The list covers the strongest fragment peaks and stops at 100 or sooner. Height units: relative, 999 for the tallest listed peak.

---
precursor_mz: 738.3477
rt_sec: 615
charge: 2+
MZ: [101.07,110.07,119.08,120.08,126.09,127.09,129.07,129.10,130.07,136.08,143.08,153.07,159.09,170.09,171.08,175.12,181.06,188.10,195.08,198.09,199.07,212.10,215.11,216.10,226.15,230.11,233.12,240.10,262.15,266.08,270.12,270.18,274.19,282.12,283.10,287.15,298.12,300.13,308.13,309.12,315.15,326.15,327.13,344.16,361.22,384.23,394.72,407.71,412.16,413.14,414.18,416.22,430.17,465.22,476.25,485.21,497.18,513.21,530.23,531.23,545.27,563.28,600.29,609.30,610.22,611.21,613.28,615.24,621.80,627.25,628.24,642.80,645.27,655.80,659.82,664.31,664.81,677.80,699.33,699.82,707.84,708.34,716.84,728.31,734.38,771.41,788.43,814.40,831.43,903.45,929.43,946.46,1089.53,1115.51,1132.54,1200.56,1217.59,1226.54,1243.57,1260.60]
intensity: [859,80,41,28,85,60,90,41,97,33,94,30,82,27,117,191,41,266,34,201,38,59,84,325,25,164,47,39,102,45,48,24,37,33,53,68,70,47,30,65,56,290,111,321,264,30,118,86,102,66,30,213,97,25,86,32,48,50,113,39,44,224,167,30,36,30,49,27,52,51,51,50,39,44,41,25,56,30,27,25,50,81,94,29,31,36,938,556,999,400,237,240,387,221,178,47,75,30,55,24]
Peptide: NTQWDPK(+43.01)SDSVR
Estimated confidence: 90%
Mods: carbamylation on K7
Theoretical neutral mass: 1474.6801 Da
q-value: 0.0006
Order taken from the database: N1-T2
Marked peaks:
- y1 +R, 175.12
- y2 +V, 274.19
- y3 +S, 361.22
- y4 +D, 476.25
- y5 +S, 563.28
- y6 +K(+43.01), 734.38
- y7 +P, 831.43
- y7^2, 416.22
- y8 +D, 946.46
- y9 +W, 1132.54
- y10 +Q, 1260.60
- b2 +NT, 216.10
- b3 +Q, 344.16
- b4 +W, 530.23
- b5 +D, 645.27
- y5-H2O, 545.27
- y7-NH3, 814.40
- y7-NH3^2, 407.71
- y8-NH3, 929.43
- y8-NH3^2, 465.22
- y9-NH3, 1115.51
- y10-NH3, 1243.57
- y10-H2O^2, 621.80
- b2-H2O, 198.09
- b2-NH3, 199.07
- b3-H2O, 326.15
- b3-NH3, 327.13
- b4-NH3, 513.21
- b5-H2O, 627.25
- b5-NH3, 628.24
- a2, 188.10
- internal TQ-H2O, 212.10
- internal TQ, 230.11
- internal QW-CO, 287.15
- internal QW, 315.15
- internal QWD, 430.17
- Imm-Q, 101.07
- Imm-W, 159.09

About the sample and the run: The origin of the sample is Streptomyces coelicolor. The study maps lysine acetylation and succinylation in Streptomyces coelicolor and tests how deleting the sirtuin-type deacylases CobB1 and CobB2 changes them. Wild type was profiled for the acetylome, and wild type, ∆SccobB1 and ∆SccobB2 were quantified in three biological replicates after antibody enrichment of acetylated or succinylated peptides. Experimental condition: strain: M145; material: mycelium cells; medium: TSB with 50 mM glucose; time: log phase, 2 days. Proteolysis was carried out with trypsin. Measured on Q Exactive HF-X (HCD).